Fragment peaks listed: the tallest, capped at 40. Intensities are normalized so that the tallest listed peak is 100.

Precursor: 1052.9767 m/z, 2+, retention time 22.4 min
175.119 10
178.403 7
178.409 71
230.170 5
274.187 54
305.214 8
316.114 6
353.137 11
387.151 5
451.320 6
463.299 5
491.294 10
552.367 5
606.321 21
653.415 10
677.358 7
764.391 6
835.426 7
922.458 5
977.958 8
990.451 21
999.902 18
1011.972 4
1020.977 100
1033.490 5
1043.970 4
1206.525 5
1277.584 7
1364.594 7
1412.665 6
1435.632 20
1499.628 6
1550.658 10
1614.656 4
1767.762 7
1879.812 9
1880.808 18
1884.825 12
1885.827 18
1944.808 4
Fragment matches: 1020.977 [precursor-CH4SO++] | 274.187 [y2+] | 990.451 [y8-CH4SO+] | 606.321 [b2+] | 1435.632 [y13-CH4SO+] | 1550.658 [y14-CH4SO+] | 175.119 [y1+] | 491.294 [b1+] | 305.214 [intact tag] | 677.358 [b3+] | 835.426 [b5+] | 1364.594 [y12-CH4SO+] | 1767.762 [b13-CH4SO+] | 1499.628 [y13+] | 764.391 [b4+] | 463.299 [a1+] | 1206.525 [y10-CH4SO+] | 922.458 [b6+] | 1033.490 [b7-H2O+] | 1043.970 [precursor-H2O++] | 1614.656 [y14+]
First choice: [TMTpro]-WDASASEPEYM[Oxidation]EDVR [secure, 99%]
Elemental formula: C84[13C]7H134N20[15N]2O33S
Monoisotopic mass: 2103.9380 Da
Mass error: +0.4 ppm
Explained intensity: 58%
Backbone bonds with an ion: 8 of 14
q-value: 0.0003
From protein: Mitofusin-1 (MFN1, Q8IWA4)
Location: 239-253
Order not fixed by the main ion series: E7-D13

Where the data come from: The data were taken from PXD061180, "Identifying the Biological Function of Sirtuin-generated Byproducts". Organism: Homo sapiens. Sample details: strain: HCT116; material: cell lysate; extract: soluble fraction after 48-58 °C heat gradient; multiplexed treatments: water control, O-acetyl-ADP-ribose, ADP-ribose, nicotinamide, NAD, AMP (1 mM each). Digestion: trypsin. Instrument: Orbitrap Fusion Lumos (fragmentation by HCD).